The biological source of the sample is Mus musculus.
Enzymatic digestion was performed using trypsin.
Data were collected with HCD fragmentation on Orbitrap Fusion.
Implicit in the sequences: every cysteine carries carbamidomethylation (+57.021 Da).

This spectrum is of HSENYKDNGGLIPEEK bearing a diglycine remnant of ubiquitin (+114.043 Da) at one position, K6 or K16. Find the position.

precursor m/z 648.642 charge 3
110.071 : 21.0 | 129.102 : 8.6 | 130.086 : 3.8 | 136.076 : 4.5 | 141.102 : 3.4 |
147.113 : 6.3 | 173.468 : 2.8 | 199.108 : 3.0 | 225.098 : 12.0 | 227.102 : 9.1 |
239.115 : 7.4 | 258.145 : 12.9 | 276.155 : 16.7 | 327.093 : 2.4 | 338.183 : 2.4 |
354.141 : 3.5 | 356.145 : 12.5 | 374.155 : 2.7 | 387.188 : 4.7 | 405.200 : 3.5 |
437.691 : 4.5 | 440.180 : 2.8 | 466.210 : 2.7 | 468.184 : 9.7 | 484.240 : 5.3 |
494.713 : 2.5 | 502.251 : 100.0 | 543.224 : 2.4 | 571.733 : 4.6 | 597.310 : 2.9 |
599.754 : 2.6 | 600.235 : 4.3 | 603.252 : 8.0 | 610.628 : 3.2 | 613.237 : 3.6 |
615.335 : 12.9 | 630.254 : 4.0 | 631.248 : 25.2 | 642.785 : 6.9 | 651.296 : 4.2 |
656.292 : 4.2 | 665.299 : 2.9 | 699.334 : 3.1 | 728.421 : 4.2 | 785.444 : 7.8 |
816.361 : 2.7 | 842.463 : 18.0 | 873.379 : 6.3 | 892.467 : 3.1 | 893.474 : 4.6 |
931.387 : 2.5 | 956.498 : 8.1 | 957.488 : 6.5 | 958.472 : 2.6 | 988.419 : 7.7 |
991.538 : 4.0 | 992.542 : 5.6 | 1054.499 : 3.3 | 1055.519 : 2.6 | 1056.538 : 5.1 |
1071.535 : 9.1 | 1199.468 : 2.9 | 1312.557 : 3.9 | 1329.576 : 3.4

The assignment to K6 agrees with y2+ at 276.155, y4+ at 502.251 and y5+ at 615.335, while the assignment to K16 does not. K6 bears the modification, and the peptide is HSENYK[+114.0429]DNGGLIPEEK.

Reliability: very high
Fragment annotation:
  110.071 immonium H
  129.102 y1-H2O+
  130.086 y1-NH3+
  136.076 immonium Y
  147.113 y1+
  199.108 int PE-CO
  225.098 b2+
  227.102 int PE
  258.145 y2-H2O+
  276.155 y2+
  354.141 b3+
  356.145 int PEE
  387.188 y3-H2O+
  405.200 y3+
  468.184 b4+
  484.240 y4-H2O+
  494.713 b7++
  502.251 y4+
  543.224 b8-NH3++
  571.733 b9-NH3++
  599.754 b10-H2O++
  600.235 b10-NH3++
  603.252 a5+
  613.237 b5-H2O+
  615.335 y5+
  631.248 b5+
  656.292 b11-H2O++
  665.299 b11++
  728.421 y6+
  785.444 y7+
  842.463 y8+
  873.379 b6+
  956.498 y9+
  988.419 b7+
  1054.499 y10-NH3+
  1071.535 y10+
  1199.468 b10-NH3+
  1312.557 b11-NH3+
  1329.576 b11+